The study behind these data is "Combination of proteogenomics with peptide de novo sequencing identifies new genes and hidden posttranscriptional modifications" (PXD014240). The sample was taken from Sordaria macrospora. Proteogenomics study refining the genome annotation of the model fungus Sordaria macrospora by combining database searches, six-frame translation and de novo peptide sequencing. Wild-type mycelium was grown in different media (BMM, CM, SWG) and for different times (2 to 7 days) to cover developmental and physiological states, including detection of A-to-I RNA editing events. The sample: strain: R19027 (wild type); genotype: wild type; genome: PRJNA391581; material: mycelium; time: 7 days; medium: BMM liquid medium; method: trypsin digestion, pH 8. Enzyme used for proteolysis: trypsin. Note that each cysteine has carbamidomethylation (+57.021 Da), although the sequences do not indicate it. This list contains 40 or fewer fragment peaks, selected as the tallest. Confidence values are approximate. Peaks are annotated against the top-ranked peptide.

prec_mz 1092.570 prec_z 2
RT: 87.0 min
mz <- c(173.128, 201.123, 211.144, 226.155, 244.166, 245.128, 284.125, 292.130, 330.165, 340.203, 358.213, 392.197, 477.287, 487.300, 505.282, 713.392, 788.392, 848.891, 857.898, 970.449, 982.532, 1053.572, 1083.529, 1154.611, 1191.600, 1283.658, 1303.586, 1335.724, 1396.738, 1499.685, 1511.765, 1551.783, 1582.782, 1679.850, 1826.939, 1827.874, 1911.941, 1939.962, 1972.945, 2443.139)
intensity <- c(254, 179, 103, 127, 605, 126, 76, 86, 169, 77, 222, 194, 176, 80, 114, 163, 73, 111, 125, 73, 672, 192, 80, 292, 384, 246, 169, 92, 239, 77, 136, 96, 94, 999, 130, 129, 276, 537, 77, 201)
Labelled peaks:
- 487.300: y5
- 713.392: y7 +PE
- 982.532: y10 +PTA
- 1053.572: y11 +A
- 1154.611: y12 +T
- 1283.658: y13 +E
- 1396.738: y14 +L
- 1511.765: y15 +D
- 1582.782: y16 +A
- 1679.850: y17 +P
- 1826.939: y18 +F
- 211.144: b2 +LP
- 358.213: b3 +F
- 505.282: b4 +F
- 788.392: b7 +PAD
- 340.203: b3-H2O
- 477.287: a4
- 245.128: int. PF
- 284.125: int. PAD
- 392.197: int. PFF
Candidate: LPFFPADLETAPTAPEGAALR (confidence 99%)
Modifications: none | Chemical formula: C101H154N24O30 | Share of listed intensity explained: 53% | Bond coverage: 12 of 20 | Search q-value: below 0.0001 | Protein: Benzoylformate decarboxylase (SMACR_03129, A0A8S8ZZ54) | Observed mass: 2183.125 Da | Stretches of unproven order: L1-P2, P12-A14, P15-E16, G17-R21